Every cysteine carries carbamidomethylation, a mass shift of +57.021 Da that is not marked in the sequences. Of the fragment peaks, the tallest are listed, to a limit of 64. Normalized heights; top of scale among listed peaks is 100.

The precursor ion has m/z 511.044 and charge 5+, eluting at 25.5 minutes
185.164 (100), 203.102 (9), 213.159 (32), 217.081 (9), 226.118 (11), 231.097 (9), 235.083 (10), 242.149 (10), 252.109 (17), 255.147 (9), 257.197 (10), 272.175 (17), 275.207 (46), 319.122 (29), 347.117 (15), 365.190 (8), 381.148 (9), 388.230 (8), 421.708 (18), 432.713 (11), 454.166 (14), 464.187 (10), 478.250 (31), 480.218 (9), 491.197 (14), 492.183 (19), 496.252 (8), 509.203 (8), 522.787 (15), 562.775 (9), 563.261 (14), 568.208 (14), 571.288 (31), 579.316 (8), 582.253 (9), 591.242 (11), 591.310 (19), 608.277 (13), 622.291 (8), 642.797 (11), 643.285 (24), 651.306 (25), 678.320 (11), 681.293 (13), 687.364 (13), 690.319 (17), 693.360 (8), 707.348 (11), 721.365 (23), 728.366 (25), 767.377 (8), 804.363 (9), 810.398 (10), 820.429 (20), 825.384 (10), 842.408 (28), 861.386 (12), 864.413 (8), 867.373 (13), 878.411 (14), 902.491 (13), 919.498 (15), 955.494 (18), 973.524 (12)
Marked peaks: y2 +KK 275.207; y5 +SND 591.310; y6 +H 728.366; y7 +N 842.408; y7 2+ 421.708; y8 +L 955.494; y8 2+ 478.250; y9 2+ +W 571.288; y10 2+ +C 651.306; b2 +VL 213.159; b6 721.365; b7 +V 820.429; b8 +V 919.498; y2-H2O 257.197; y7-NH3 825.384; y9-NH3 2+ 562.775; y10-NH3 2+ 642.797; a2 185.164; int. LQ 242.149; int. NH 252.109; int. CW-CO 319.122; int. CW 347.117; int. LNH 365.190; int. ENH 381.148; int. HSND 454.166; int. ENHV 480.218
ID: VLQENHVVNGCCWLNHSNDKK, 0.99
Mods: only the fixed ones
Calculated monoisotopic mass: 2550.1856 Da
Bonds covered: 11 of 20
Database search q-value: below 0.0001
Residues the ladder does not order: V1-L2, Q3-H6, N9-C11, S17-D19

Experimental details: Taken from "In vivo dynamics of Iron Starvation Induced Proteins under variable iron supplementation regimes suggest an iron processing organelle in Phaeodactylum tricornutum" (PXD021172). Sample source (organism): Phaeodactylum tricornutum. Experimental condition: material: cells. The protease used was trypsin. Spectra from Q Exactive Plus.